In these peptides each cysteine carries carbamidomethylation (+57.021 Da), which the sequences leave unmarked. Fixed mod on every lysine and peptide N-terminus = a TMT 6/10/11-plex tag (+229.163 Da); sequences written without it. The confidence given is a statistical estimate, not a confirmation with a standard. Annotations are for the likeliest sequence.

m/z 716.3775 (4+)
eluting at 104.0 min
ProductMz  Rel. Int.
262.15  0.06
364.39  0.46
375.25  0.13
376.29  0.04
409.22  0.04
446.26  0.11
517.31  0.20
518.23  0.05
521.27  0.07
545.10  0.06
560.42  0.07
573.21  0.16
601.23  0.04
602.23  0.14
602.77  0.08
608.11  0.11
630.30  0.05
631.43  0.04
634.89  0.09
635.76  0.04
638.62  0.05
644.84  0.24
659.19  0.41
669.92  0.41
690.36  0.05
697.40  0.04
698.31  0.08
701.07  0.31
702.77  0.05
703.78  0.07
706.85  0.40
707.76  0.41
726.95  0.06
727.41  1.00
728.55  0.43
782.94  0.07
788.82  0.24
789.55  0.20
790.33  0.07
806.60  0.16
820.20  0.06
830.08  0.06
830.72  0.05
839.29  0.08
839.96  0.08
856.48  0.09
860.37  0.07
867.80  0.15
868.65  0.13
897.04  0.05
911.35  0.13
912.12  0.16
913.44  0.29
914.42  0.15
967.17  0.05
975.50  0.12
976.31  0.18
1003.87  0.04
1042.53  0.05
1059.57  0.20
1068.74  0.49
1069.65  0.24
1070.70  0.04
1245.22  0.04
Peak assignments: y2 +SR at 262.15; y3 +L at 375.25; y4 +A at 446.26; y5 +A at 517.31; y6 +L at 630.30; y7 +P at 727.41; y7 2+ at 364.39; y8 +E at 856.48; y9 +G at 913.44; y10 2+ +Q at 521.27; b5 at 860.37; b8 2+ +ETL at 602.23; b9 2+ +L at 659.19; b11 2+ +LM[Oxidation] at 788.82; b13 2+ +TG at 867.80; b14 2+ +S at 911.35; b15 2+ +Q at 975.50; b17 2+ +GE at 1068.74; y13-H2O 2+ at 634.89; b17-H2O 2+ at 1059.57; y3 M+1 at 376.29; y5 M+1 at 518.23; y7 M+1 at 728.55; y9 M+1 at 914.42
Peptide matches:
* DFPDRETLLLM[Oxidation]TGSQGEPLAALSR [0.99]
Chemical formula: C121[13C]4H205N32[15N]O41S | Share of listed intensity explained: 53% | Bond coverage: 14 of 23 | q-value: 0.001 | From protein: Metallo-beta-lactamase domain-containing protein (PCC_0441, B1X4L1) | Position in protein: 296-319

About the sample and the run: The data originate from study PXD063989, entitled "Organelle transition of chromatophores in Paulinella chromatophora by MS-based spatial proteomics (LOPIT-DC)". The biological material was derived from Paulinella chromatophora. Sample details: material: cells; channels: 10 differential centrifugation fractions plus whole cell lysate. The protease here was trypsin. Instrument: Orbitrap Fusion Lumos; fragmentation: CID. Fragments were measured at unit resolution, so match them within 0.5 m/z.